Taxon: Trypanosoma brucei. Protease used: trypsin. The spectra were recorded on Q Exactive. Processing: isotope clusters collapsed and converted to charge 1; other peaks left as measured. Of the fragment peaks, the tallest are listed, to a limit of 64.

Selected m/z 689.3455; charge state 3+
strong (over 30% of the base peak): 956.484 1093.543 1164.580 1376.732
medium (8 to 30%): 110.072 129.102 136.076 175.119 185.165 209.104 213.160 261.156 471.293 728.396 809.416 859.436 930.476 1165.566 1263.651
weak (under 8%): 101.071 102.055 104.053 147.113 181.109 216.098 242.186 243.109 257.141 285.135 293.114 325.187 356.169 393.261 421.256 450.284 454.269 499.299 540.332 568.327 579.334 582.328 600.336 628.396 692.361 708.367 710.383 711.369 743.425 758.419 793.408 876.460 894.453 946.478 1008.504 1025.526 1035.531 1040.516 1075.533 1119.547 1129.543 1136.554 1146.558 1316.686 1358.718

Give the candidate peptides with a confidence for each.
LKGTYETTNQAMQEPLNK (99%)

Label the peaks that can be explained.
101.07 (imm. Q) | 102.06 (imm. E) | 104.05 (imm. M) | 129.10 (y1-H2O) | 136.08 (imm. Y) | 147.11 (y1) | 242.19 (b2) | 261.16 (y2) | 325.19 (int PLN) | 454.27 (y4-NH3) | 471.29 (y4) | 582.33 (y5-H2O) | 600.34 (y5) | 692.36 (b6) | 710.38 (y6-H2O) | 711.37 (y6-NH3) | 728.40 (y6) | 793.41 (b7) | 859.44 (y7) | 894.45 (b8) | 930.48 (y8) | 1008.50 (b9) | 1040.52 (y9-H2O) | 1136.55 (b10)

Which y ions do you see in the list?
y1, y2, y4, y5, y6, y7 and y8.